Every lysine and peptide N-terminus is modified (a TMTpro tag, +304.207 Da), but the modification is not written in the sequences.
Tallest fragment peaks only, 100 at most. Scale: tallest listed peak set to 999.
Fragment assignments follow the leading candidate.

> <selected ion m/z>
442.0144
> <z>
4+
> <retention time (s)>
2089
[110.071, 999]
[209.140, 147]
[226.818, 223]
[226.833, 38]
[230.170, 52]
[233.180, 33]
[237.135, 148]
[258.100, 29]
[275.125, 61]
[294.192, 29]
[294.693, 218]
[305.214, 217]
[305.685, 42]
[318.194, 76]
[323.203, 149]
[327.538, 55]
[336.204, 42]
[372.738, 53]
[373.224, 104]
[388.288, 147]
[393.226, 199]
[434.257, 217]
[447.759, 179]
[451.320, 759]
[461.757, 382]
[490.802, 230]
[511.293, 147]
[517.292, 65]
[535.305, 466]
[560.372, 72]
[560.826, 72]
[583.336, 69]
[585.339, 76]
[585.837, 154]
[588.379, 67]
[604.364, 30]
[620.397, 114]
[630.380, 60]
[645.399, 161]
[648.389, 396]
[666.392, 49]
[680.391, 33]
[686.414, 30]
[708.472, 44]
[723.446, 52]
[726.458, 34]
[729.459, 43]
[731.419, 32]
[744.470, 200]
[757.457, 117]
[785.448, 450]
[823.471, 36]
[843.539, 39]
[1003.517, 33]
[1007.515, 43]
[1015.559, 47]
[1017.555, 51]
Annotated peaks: y1 = 451.320, y2 = 588.379, y2^2+ = 294.693, y3 = 645.399, y3^2+ = 323.203, y4 = 744.470, y4^2+ = 372.738, y5 = 843.539, y6^2+ = 490.802, y6^3+ = 327.538, y7^3+ = 373.224, y9^2+ = 666.392, b1 = 434.257, b2 = 535.305, b3 = 648.389, b4 = 785.448, b4^2+ = 393.226, b5^2+ = 461.757, b6^2+ = 511.293, b7^2+ = 560.826, y4-H2O = 726.458, b2-H2O = 517.292, b3-H2O = 630.380, a3 = 620.397, a4 = 757.457, int HV-CO = 209.140, int HV = 237.135, int HH = 275.125, int HVV = 336.204, imm(H) = 110.071, tag ion = 305.214
Best hit: ETLHHVVGHK [confident]
Chemical formula: C67[13C]14H131N19[15N]4O20
Error: -0.4 ppm
Protein match: Sugar fermentation stimulation protein homolog (sfsA, P61662)
Residues: 90-99
Neutral mass: 1764.028 Da
Order not fixed by the main ion series: none

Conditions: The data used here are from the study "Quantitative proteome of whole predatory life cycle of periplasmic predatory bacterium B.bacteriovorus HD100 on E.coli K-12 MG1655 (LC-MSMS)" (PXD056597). Source species: Bdellovibrio bacteriovorus HD100. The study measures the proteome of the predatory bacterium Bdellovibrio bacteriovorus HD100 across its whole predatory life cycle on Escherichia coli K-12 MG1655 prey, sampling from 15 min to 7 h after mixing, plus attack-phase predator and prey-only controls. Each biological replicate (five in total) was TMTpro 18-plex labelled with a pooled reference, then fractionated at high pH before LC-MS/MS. The sample: strain: HD100 and K-12 MG1655; material: cell pellet; genotype: wild type; medium: Ca/HEPES buffer. Digestion was done with trypsin. Instrument for these spectra: Orbitrap Fusion Lumos.